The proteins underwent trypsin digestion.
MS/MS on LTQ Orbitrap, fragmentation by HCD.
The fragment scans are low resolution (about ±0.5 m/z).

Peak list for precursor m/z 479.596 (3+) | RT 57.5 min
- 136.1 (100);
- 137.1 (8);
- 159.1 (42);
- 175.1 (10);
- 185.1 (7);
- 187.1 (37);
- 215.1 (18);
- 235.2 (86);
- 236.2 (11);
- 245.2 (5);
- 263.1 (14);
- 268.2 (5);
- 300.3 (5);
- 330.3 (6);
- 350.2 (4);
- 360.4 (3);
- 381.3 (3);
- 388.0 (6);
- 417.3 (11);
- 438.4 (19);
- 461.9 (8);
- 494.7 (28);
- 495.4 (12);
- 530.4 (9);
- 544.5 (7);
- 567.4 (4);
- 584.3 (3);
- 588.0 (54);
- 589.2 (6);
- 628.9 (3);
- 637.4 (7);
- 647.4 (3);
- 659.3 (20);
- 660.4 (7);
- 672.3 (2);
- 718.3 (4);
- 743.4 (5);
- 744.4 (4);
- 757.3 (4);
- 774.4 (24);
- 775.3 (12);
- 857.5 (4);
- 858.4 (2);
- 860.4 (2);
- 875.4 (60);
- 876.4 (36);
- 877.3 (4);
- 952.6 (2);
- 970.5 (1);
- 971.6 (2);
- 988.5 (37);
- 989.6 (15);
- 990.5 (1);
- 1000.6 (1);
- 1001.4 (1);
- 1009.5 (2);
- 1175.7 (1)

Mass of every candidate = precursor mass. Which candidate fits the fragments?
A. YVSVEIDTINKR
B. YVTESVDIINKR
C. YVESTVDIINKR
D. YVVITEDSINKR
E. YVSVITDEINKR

E.

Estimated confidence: 99%
What each peak is:
175.1: y1
417.3: y3
530.4: y4
659.3: y5
774.4: y6
875.4: y7
438.4: y7++
988.5: y8
494.7: y8++
544.5: y9++
588.0: y10++
637.4: y11++
263.1: b2
350.2: b3
757.3: y6-NH3
857.5: y7-H2O
971.6: y8-NH3
235.2: a2
136.1: immonium Y
660.4: y5 13C
775.3: y6 13C
876.4: y7 13C
989.6: y8 13C